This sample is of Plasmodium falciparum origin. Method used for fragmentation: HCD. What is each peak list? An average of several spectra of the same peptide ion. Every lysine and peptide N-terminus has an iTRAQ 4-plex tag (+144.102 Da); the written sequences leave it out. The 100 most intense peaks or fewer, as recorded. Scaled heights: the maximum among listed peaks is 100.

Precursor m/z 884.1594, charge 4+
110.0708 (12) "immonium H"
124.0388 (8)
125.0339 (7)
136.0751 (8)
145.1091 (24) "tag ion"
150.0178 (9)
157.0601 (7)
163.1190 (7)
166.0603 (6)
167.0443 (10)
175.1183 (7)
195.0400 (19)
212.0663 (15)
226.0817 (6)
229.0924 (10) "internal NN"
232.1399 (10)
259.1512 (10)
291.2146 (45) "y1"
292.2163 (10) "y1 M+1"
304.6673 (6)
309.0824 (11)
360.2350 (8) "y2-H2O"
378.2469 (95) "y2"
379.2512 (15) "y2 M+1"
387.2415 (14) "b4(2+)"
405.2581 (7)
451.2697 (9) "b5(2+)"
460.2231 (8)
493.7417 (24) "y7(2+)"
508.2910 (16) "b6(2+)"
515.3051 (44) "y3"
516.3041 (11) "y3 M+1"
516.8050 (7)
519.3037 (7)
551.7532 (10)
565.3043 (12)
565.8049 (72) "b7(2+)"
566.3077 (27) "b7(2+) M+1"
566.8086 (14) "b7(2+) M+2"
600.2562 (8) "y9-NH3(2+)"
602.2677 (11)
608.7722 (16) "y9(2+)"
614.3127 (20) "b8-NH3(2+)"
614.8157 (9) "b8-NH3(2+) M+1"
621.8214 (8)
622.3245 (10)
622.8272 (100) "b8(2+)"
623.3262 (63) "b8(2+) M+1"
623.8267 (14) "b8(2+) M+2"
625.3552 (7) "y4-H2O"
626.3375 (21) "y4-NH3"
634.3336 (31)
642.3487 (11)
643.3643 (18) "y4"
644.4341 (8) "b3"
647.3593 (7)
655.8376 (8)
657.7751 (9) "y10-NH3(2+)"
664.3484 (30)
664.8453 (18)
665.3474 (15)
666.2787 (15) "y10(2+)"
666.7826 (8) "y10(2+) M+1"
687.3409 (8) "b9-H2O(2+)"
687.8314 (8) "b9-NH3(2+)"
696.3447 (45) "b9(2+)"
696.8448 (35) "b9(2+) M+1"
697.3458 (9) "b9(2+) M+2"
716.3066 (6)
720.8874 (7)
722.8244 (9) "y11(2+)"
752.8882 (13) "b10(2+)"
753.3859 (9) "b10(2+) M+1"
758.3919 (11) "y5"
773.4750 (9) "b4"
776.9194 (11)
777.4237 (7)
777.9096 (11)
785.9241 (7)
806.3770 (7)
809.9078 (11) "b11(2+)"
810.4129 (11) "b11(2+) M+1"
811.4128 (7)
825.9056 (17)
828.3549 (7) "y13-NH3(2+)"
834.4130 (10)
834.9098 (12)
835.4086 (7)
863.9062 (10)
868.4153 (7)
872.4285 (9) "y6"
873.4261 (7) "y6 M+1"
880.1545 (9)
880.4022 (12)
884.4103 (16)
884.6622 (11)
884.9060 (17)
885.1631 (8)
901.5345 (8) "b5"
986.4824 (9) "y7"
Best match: INKEQNDNM(+15.99)LNENNNIDDDNNDQHSK (confidence 99%)
Chemical formula: C132[13C]9H225N44[15N]3O57S
Calculated mass: 3532.6086 Da
Explained intensity: 64%
Bonds covered: 19 of 25